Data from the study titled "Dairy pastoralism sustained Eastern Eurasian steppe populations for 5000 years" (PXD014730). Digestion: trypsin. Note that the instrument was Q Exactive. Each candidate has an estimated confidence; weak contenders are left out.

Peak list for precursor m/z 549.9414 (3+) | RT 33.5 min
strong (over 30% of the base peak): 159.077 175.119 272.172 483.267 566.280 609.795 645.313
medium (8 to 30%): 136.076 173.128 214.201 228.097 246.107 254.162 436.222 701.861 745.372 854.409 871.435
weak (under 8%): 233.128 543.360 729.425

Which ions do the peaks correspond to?
y1: 175.119
y7: 871.435
y7++: 436.222
y9++: 566.280
y10++: 609.795
y11++: 645.313
y12++: 701.861
y13++: 745.372
b2: 159.077
b3: 246.107
y7-NH3: 854.409
b3-H2O: 228.097
imm Y: 136.076

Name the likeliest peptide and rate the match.
- TGSIASPYPEEANRR 0.99

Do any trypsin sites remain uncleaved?
Count: 1. Location: after R14.